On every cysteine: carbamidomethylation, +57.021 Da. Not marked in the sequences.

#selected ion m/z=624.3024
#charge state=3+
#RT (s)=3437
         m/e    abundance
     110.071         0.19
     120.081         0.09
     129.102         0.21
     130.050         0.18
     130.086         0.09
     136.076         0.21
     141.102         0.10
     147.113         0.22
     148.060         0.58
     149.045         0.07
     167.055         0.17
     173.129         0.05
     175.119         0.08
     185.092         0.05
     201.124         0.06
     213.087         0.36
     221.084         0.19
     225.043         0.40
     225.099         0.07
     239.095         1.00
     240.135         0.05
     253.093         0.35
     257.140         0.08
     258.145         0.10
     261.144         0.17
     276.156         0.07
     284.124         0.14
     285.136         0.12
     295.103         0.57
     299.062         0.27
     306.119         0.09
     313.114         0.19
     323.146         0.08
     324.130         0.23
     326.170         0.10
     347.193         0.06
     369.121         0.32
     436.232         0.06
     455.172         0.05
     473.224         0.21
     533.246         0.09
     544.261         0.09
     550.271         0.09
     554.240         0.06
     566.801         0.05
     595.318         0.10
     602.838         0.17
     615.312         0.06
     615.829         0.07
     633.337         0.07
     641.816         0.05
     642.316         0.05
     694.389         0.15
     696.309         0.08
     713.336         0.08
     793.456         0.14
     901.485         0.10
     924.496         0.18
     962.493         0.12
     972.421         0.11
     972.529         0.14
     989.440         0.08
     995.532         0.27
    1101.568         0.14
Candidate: QGHINYSDGK[GG]IAPDLE
ID confidence: secure
Elemental formula: C80H123N23O29; Bond coverage: 9 of 15; Protein match: Uncharacterized protein (A0A0F7SQZ8); Protein's organism: Phaffia rhodozyma; Observed mass: 1869.885 Da; Order taken from the database: Q1-H3, S7-G9, K10-I11, P13-D14
Fragment ions: 148.060 -> y1, 261.144 -> y2, 473.224 -> y4, 544.261 -> y5, 323.146 -> b3, 436.232 -> b4, 550.271 -> b5, 713.336 -> b6, 972.421 -> b9, 130.050 -> y1-H2O, 306.119 -> b3-NH3, 533.246 -> b5-NH3, 696.309 -> b6-NH3, 284.124 -> APD internal, 326.170 -> PDL internal, 110.071 -> immonium H, 136.076 -> immonium Y

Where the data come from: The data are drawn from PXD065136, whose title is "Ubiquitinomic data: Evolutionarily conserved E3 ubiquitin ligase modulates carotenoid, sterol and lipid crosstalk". The biological source of the sample is Phaffia rhodozyma. Recorded for this sample: strain: CBS 6938; genotype: wild type; material: cells; time: 12 h culture; extract: K-ε-GG ubiquitin remnant peptide enrichment. Cleaved with trypsin. Spectra from Q Exactive HF-X, fragmentation method HCD.